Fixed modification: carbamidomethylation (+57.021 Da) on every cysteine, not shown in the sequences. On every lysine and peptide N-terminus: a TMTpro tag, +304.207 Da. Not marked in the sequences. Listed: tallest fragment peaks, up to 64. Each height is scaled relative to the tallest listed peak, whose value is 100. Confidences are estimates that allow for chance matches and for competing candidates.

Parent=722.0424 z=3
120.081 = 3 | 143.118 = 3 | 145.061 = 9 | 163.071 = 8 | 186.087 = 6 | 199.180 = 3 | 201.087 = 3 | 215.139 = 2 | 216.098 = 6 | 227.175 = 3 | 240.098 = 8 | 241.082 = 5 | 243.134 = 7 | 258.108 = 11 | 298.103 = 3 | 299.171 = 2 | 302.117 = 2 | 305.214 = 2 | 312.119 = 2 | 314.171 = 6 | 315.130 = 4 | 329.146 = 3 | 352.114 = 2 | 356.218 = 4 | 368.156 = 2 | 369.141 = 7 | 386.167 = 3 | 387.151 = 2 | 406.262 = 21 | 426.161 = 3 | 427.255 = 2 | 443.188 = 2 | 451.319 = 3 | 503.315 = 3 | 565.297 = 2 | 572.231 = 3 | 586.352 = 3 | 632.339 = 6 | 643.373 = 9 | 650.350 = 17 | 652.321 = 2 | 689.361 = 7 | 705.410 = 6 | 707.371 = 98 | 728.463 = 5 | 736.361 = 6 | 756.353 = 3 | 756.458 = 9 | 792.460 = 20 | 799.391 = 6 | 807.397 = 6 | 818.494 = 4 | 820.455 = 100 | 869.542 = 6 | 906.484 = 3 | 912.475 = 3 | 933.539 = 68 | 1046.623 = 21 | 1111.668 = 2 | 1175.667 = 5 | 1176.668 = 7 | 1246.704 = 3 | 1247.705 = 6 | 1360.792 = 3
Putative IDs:
#1 TPM(ox)GLLLEALGQEQEAGS	99%
Precursor mass error: -0.0 ppm
Intensity explained: 86%
Backbone bonds with an ion: 10 of 17
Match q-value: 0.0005
Protein: PRA1 family protein (Praf2, A0A0G2JTX2)
Location: 161-178
Observed mass: 2163.105 Da
Stretches of unproven order: L10-A16, G17-S18
Annotation:
120.081 = 3 unknown | 143.118 = 3 unknown | 145.061 = 9 y2-H2O | 163.071 = 8 y2 | 186.087 = 6 int. GQ | 199.180 = 3 int. LL-CO | 201.087 = 3 int. EA | 215.139 = 2 int. LE-CO | 216.098 = 6 y3-H2O | 227.175 = 3 int. LL | 240.098 = 8 int. QE-H2O | 241.082 = 5 unknown | 243.134 = 7 int. LE | 258.108 = 11 int. QE | 298.103 = 3 unknown | 299.171 = 2 int. LGQ | 302.117 = 2 int. PM(ox)G | 305.214 = 2 intact tag | 312.119 = 2 unknown | 314.171 = 6 int. LEA | 315.130 = 4 int. GQE | 329.146 = 3 int. QEA | 352.114 = 2 unknown | 356.218 = 4 int. LLE | 368.156 = 2 int. QEQ-H2O | 369.141 = 7 int. EQE-H2O | 386.167 = 3 int. QEQ | 387.151 = 2 int. EQE | 406.262 = 21 b1 | 426.161 = 3 unknown | 427.255 = 2 int. LLEA | 443.188 = 2 int. GQEQ | 451.319 = 3 unknown | 503.315 = 3 b2 | 565.297 = 2 unknown | 572.231 = 3 unknown | 586.352 = 3 b3-CH4SO | 632.339 = 6 b3-H2O | 643.373 = 9 b4-CH4SO | 650.350 = 17 b3 | 652.321 = 2 unknown | 689.361 = 7 b4-H2O | 705.410 = 6 unknown | 707.371 = 98 b4 | 728.463 = 5 unknown | 736.361 = 6 unknown | 756.353 = 3 unknown | 756.458 = 9 b5-CH4SO | 792.460 = 20 a5 | 799.391 = 6 unknown | 807.397 = 6 unknown | 818.494 = 4 unknown | 820.455 = 100 b5 | 869.542 = 6 b6-CH4SO | 906.484 = 3 unknown | 912.475 = 3 unknown | 933.539 = 68 b6 | 1046.623 = 21 b7 | 1111.668 = 2 b8-CH4SO | 1175.667 = 5 b8 | 1176.668 = 7 b8 M+1 | 1246.704 = 3 b9 | 1247.705 = 6 unknown | 1360.792 = 3 unknown

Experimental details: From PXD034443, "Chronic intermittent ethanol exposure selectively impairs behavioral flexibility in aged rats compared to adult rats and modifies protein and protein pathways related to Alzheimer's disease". Origin (species): Rattus norvegicus. Sample conditions: material: hippocampus; time: young adult (8 weeks old at start); tmt mix: ethanol gavage and water gavage rats; fraction: 23. Cleaved with trypsin. MS used: Q Exactive HF.